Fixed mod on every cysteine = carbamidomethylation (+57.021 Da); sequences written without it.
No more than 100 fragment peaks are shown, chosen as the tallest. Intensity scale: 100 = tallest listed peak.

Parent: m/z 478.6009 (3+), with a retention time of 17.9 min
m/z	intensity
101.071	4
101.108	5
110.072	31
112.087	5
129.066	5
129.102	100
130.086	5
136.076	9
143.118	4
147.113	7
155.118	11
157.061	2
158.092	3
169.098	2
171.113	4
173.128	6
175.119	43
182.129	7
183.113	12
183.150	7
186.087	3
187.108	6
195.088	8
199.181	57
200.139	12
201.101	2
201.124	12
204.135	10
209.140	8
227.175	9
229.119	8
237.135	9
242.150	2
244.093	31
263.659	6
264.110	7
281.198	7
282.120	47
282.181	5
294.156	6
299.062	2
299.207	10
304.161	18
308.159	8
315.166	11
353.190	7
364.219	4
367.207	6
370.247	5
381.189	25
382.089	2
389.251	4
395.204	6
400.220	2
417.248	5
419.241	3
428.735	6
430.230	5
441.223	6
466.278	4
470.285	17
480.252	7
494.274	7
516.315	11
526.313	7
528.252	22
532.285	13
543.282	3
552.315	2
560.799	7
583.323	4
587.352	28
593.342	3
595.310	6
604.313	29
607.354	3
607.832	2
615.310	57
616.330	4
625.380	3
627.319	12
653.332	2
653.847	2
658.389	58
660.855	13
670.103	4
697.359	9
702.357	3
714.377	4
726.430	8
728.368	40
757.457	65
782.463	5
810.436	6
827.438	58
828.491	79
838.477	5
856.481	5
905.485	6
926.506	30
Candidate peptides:
#1 IISGHVVTVSHER | 0.99
Mods: none
Monoisotopic mass: 1432.7787 Da
Cleavages seen: 12 of 12
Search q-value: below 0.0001
Protein's organism: Frankia alni
Order not fixed by the main ion series: none
Fragment assignments: 110.072 [H immonium]; 112.087 [R-17 immonium]; 158.092 [y(1)-17]; 175.119 [y(1)]; 199.181 [a(2)]; 227.175 [b(2)]; 264.110 [int(SGH-18)]; 282.120 [int(SGH)]; 294.156 [int(GHV)]; 304.161 [y(2)]; 381.189 [int(SGHV)]; 395.204 [int(ISGH)]; 441.223 [y(3)]; 528.252 [y(4)]; 532.285 [y(9)(2+)]; 560.799 [y(10)(2+)]; 595.310 [y(11)-18(2+)]; 604.313 [y(11)(2+)]; 607.354 [b(6)]; 627.319 [y(5)]; 660.855 [y(12)(2+)]; 728.368 [y(6)]; 827.438 [y(7)]; 926.506 [y(8)]
Probable co-eluting peptide: KAVAAVIER (2+, m/z 478.80): 200.139 [b(2)]; 299.207 [b(3)]; 370.247 [b(4)]; 417.248 [y(3)]; 516.315 [y(4)]; 587.352 [y(5)]; 658.389 [y(6)]; 757.457 [y(7)]; 828.491 [y(8)]

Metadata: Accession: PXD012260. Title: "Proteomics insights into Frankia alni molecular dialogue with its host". Organism(s): Frankia alni ACN14a. Conditions of this sample: strain: ACN14a. The digesting enzyme was trypsin. The experiment used Q Exactive as its mass spectrometer.